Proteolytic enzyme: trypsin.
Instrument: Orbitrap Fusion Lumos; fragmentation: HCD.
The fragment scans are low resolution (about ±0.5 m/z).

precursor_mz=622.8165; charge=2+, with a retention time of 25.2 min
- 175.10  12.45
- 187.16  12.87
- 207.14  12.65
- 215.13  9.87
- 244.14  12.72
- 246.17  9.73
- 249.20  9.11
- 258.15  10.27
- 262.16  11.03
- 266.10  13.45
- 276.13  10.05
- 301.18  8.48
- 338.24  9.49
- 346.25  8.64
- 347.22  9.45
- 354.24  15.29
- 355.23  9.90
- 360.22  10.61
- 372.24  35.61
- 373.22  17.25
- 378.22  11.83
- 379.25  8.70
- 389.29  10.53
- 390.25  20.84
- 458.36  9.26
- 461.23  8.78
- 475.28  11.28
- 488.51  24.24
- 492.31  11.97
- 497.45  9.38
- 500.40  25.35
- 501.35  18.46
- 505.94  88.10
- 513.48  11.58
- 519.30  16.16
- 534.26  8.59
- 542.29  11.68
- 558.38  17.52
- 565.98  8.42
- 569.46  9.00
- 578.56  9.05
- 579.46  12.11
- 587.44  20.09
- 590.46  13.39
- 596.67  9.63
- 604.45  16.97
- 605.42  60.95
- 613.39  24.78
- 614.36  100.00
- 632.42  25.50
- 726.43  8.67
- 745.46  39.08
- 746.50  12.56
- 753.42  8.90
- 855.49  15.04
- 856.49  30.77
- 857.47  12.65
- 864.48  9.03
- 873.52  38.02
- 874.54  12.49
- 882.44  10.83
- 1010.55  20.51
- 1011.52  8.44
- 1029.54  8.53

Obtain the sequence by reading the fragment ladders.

In neutral form, the 2+ precursor at m/z 622.8165 has a mass of 1243.618 Da.

y series, C-terminal residue first, counted from water plus a proton (19.018):
y2 276.13: +257.11 = a gap, perhaps A + W, or C(+57.02) + P, or E + K/Q, or R + T
y3 390.25: +114.12 = N
y4 519.30: +129.05 = E
y5 632.42: +113.12 = L/I
y6 745.46: +113.04 = L/I
y7 873.52: +128.06 = K/Q
y8 1010.55: +137.03 = H
Taking the last y ion from MH+ leaves 234.08 = a gap, perhaps A + Y, or F + S, or H + P, or M(+15.99) + S

The b series goes from the N-terminus, and its starting value is a proton (1.007):
b? 372.24: +371.23 = a gap that this step does not resolve
b? 500.40: +128.16 = K/Q
b? 613.39: +112.99 = L/I
b? 726.43: +113.04 = L/I
b? 855.49: +129.06 = E
Subtract the last b ion from the whole peptide (MH+, less water): 371.13 = a gap that this step does not resolve

What the steps support is [234.08 Da]H(K/Q)LLEN[257.11 Da]; they leave the rest open. I and L are not distinguished.

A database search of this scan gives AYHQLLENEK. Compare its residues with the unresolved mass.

Gap 234.08 -> AY (234.100)
Gap 257.11 -> EK (257.138)
Peptide mass: 1243.620 Da (calculated).

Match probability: 99%
Assignments: 207.14 a_2 | 258.15 y_2-H2O | 276.13 y_2 | 354.24 b_3-H2O | 372.24 b_3 | 390.25 y_3 | 500.40 b_4 | 505.94 y_8^2 | 519.30 y_4 | 587.44 y_9^2 | 613.39 b_5 | 632.42 y_5 | 726.43 b_6 | 745.46 y_6 | 746.50 y_6+i | 855.49 b_7 | 856.49 y_7-NH3 | 857.47 y_7-NH3+i | 873.52 y_7 | 874.54 y_7+i | 1010.55 y_8 | 1011.52 y_8+i